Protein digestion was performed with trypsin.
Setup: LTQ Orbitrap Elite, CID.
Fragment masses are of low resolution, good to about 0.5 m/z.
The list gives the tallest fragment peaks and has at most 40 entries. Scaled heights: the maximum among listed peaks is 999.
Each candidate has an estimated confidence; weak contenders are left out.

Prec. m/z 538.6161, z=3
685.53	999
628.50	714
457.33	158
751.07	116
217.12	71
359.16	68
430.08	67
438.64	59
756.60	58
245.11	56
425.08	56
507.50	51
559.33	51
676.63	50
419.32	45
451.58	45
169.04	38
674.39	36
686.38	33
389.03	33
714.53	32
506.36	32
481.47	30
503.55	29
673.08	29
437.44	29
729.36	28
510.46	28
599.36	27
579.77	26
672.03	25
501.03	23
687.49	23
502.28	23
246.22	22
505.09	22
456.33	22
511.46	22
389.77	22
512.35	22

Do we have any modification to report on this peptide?
No.

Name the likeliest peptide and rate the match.
IMNPDDKAGLEAALR (confidence 0.99)

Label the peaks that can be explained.
* 685.53 = y13²⁺
* 628.50 = y12²⁺ or b12²⁺
* 457.33 = y13³⁺
* 751.07 = y14²⁺
* 217.12 = a2
* 245.11 = b2
* 559.33 = y5
* 729.36 = y7
* 579.77 = y11²⁺

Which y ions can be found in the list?
y5, y7, y11, y13 and y14.

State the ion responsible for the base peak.
The m/z 685.53 peak is y13²⁺, meaning the last 13 residues (NPDDKAGLEAALR), charge 2+.

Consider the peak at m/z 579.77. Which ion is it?
Assignment for m/z 579.77: y11²⁺, i.e. the last 11 residues (DDKAGLEAALR), charge 2+.